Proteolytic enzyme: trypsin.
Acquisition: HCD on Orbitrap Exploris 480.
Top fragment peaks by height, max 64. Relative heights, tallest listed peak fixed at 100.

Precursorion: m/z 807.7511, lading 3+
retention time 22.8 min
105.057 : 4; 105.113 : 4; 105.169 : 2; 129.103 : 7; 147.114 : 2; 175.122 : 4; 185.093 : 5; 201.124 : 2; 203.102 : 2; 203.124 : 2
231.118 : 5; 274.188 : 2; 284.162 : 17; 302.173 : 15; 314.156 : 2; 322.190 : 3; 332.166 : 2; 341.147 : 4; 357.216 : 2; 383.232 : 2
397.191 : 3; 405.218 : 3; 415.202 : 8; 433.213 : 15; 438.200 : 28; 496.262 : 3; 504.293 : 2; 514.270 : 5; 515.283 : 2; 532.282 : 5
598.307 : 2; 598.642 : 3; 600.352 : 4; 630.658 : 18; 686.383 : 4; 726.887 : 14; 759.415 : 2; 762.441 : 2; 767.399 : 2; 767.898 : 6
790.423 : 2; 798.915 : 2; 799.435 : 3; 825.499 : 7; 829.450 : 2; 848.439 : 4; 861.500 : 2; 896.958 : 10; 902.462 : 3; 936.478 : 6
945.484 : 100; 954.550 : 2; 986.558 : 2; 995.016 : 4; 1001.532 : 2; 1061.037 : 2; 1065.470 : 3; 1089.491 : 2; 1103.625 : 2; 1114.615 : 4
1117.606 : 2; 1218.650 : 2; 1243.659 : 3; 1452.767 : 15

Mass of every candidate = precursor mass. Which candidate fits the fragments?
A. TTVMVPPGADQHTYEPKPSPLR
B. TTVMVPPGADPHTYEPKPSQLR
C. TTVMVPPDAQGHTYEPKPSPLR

B; TTVMVPPGADPHTYEPKPSQLR.

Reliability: 99%
Annotation: y1 = 175.122, b2-18 = 185.093, int TV = 201.124, b2 = 203.102, int VM-28 = 203.124, int VM = 231.118, b3-18 = 284.162, b3 = 302.173, int TVM-18 = 314.156, int TVM = 332.166, int PGAD = 341.147, a4 = 405.218, b4-18 = 415.202, b4 = 433.213, int PPGAD = 438.200, b5-18 = 514.270, b5 = 532.282, y5 = 600.352, y12^2+ = 726.887, y7 = 825.499, y15^2+ = 848.439, y16^2+ = 896.958, y17-18^2+ = 936.478, y17^2+ = 945.484, y8 = 954.550, y18^2+ = 995.016, y9 = 1117.606, y10 = 1218.650, y12 = 1452.767